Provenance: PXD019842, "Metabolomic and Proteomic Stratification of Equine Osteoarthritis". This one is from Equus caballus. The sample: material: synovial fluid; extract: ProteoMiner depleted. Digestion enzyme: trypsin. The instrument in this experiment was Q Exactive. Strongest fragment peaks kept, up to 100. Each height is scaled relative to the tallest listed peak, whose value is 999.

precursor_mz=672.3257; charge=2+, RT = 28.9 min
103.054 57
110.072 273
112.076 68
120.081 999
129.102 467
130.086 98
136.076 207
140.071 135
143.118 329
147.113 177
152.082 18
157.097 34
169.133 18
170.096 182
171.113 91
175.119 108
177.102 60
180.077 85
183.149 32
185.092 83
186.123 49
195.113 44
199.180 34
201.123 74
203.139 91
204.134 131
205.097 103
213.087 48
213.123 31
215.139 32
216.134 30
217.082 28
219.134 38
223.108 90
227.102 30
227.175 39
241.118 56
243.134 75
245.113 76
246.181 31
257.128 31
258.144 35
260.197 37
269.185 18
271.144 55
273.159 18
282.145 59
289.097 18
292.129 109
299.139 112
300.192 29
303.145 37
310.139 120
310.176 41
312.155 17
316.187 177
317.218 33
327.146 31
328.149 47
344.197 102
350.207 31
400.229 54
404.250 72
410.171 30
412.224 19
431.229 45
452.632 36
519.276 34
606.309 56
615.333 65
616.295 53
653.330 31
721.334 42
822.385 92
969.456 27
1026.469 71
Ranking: {"GIFGFTDSDSIGK": "99%"}
Chemical formula: C60H90N14O21 | Calculated monoisotopic mass: 1342.6405 Da | Observed mass: 1342.637 Da
Assigned peaks:
y1 147.113
y2 204.134
y3 317.218
y4 404.250
y5 519.276
y6 606.309
y7 721.334
y8 822.385
y9 969.456
y10 1026.469
b2 171.113
y1-H2O 129.102
y1-NH3 130.086
y2-H2O 186.123
y3-NH3 300.192
a2 143.118
int(SIG) 258.144
immonium F 120.081